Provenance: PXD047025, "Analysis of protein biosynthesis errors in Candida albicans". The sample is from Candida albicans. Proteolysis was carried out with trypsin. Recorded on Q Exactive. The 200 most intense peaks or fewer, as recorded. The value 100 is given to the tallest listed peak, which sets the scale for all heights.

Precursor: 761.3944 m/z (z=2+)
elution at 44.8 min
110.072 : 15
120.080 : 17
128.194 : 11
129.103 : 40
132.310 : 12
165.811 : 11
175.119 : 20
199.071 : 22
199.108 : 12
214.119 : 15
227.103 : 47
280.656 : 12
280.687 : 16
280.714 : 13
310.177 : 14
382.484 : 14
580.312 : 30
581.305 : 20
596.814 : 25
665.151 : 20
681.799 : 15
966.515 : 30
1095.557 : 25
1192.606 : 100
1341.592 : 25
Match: ESIPEATTIGGGVYK [0.90]
Modifications: none
Elemental formula: C67H108N16O24
Error: +1.3 ppm
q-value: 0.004
Precursor neutral mass: 1520.774 Da
Order not fixed by the main ion series: E1-I3, A6-I9, G10-V13, Y14-K15
Peak identities: y2+ at 310.177, y6+ at 580.312, y10+ at 966.515, y11+ at 1095.557, y12+ at 1192.606, y12++ at 596.814, y1-H2O+ at 129.103, b2-H2O+ at 199.071, int. PE-CO at 199.108, int. GGV at 214.119, int. PE at 227.103